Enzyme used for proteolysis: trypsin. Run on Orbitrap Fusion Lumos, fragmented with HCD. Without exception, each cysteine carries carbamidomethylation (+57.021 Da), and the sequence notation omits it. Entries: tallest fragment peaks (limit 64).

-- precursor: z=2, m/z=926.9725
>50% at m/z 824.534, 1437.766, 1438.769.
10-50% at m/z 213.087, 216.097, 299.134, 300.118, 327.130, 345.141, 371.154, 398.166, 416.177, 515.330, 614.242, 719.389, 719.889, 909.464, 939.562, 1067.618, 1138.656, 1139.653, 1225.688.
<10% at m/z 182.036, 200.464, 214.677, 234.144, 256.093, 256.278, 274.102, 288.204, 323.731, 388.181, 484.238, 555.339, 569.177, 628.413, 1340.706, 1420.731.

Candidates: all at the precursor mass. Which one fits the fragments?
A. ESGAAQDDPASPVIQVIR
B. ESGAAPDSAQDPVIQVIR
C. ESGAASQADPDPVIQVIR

Final answer: B, ESGAAPDSAQDPVIQVIR.

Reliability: high
Peak annotations: 213.087 internal PD, 216.097 internal SGA, 256.093 b3-H2O, 274.102 b3, 288.204 y2, 300.118 internal PDS, 327.130 b4-H2O, 345.141 b4, 371.154 internal APDS, 388.181 a5, 398.166 b5-H2O, 416.177 b5, 515.330 y4, 614.242 internal PDSAQD, 628.413 y5, 719.389 y13++, 719.889 y13++ M+1, 824.534 y7, 939.562 y8, 1067.618 y9, 1138.656 y10, 1139.653 y10 M+1, 1225.688 y11, 1340.706 y12, 1420.731 y13-NH3, 1437.766 y13, 1438.769 y13 M+1